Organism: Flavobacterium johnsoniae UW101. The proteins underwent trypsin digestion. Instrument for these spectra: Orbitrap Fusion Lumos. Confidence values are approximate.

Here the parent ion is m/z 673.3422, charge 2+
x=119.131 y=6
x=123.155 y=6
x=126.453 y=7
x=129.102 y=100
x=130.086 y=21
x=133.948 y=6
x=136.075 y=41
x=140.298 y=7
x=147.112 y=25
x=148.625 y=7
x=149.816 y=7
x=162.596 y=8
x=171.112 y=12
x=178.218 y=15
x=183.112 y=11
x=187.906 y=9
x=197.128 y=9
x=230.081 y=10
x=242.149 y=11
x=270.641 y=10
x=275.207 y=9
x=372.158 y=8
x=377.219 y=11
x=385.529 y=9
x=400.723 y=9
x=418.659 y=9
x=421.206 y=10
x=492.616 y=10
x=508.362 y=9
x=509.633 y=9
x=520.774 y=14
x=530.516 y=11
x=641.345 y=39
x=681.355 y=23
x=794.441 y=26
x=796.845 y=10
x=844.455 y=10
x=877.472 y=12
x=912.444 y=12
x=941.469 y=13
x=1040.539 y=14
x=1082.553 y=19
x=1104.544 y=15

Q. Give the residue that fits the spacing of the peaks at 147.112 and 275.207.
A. Delta = 128.095; match: lysine (K) (residue mass 128.095).

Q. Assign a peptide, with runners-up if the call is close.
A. AGLYM(ox)IDQYKK - 0.99

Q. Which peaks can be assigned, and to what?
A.
- y(1) +K, 147.112
- y(2) +K, 275.207
- y(5) +DQY, 681.355
- y(6) +I, 794.441
- y(7) +M(ox), 941.469
- y(8) +Y, 1104.544
- b(3) +AGL, 242.149
- y(1)-H2O, 129.102
- y(1)-NH3, 130.086
- y(7)-CH4SO, 877.472
- y(8)-CH4SO, 1040.539
- parent-CH4SO++, 641.345
- immonium Y, 136.075

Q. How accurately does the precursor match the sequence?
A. The expected m/z is 673.3447, making the error -3.7 ppm.

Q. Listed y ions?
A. y1, y2, y5, y6, y7 and y8.

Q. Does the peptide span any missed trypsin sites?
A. 1: after K10.

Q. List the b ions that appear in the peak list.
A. b3.